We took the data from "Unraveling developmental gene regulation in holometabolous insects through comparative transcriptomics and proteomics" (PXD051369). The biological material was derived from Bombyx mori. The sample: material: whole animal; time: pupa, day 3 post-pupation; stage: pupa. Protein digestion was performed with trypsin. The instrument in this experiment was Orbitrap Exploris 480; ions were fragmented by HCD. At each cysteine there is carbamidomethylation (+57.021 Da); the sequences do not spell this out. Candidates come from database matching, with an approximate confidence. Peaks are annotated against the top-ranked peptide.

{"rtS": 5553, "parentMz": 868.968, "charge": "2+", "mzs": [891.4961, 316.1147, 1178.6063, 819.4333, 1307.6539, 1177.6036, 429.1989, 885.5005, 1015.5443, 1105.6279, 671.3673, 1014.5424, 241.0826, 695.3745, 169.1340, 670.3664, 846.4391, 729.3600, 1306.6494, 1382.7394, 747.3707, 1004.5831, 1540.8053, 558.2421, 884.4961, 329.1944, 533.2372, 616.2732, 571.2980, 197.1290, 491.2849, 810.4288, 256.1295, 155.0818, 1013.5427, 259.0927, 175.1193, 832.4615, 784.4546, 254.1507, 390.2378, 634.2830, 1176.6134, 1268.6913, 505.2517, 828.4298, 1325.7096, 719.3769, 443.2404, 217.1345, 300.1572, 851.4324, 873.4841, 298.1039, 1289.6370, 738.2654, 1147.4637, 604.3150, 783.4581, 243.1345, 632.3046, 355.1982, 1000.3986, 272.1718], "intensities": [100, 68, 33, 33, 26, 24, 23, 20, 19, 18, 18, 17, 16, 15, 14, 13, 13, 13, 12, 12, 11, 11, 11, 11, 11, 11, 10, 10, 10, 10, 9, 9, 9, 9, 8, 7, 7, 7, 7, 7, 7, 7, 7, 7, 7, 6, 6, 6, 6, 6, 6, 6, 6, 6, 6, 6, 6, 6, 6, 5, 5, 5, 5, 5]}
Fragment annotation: y4 = 390.2378 | y5 +T = 491.2849 | y7 +GF = 695.3745 | y9 +PV = 891.4961 | y10 +I = 1004.5831 | y11 +T = 1105.6279 | y12 +Y = 1268.6913 | y13 +G = 1325.7096 | y14 +G = 1382.7394 | y16 +GT = 1540.8053 | y17^2 +P = 819.4333 | b2 +VP = 197.1290 | b3 +G = 254.1507 | b4 +T = 355.1982 | b7 +GGY = 632.3046 | b9 +TI = 846.4391 | y9-18 = 873.4841 | y17-18^2 = 810.4288 | b9-18 = 828.4298 | a2 = 169.1340 | a7 = 604.3150 | int PGT = 256.1295 | int PGTGGY = 533.2372
Best hit: VPGTGGYTIPVGFTGSVK (prob. 0.99)
PTMs: none | Calculated monoisotopic mass: 1735.9145 Da | Matched intensity: 40% | Cleavages seen: 12 of 17 | Protein match: Uncharacterized protein (A0A8R2GBH3) | Protein positions: 1557-1574